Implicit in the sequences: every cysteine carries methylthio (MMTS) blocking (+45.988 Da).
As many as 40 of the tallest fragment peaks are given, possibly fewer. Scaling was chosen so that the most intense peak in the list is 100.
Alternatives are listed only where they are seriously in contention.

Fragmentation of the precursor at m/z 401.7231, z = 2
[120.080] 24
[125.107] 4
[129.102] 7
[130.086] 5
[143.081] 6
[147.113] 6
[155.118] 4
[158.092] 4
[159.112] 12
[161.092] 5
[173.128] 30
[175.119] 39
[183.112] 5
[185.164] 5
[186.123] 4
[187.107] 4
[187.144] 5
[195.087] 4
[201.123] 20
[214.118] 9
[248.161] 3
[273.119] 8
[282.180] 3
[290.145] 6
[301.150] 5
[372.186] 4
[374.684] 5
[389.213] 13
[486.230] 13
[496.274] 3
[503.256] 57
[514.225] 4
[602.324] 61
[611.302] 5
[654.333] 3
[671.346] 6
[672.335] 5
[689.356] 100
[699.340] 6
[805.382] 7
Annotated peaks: y1 at 175.12, y2 at 290.15, y3 at 389.21, y4 at 503.26, y5 at 602.32, y6 at 689.36, b2 at 201.12, y1-NH3 at 158.09, y2-NH3 at 273.12, y3-NH3 at 372.19, y4-NH3 at 486.23, y6-H2O at 671.35, y6-NH3 at 672.34, b2-H2O at 183.11, b3-H2O at 282.18, b5-NH3 at 496.27, b6-NH3 at 611.30, a2 at 173.13, internal SV-CO at 159.11, internal VN-CO at 186.12, internal SV at 187.11, internal VN at 214.12, internal SVN at 301.15
Suggested sequence: LSVNVDR
Reliability: 99%
Modifications: none | Molecular formula: C33H59N11O12 | Theoretical neutral mass: 801.4345 Da | Precursor error: -3.5 ppm | Intensity explained: 80% | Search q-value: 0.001 | Measured neutral mass: 801.432 Da | Stretches of unproven order: none

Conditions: The sample was prepared from Marchantia polymorpha. The proteins had been digested by trypsin. Fragmentation by HCD; spectra measured on Orbitrap Exploris 480.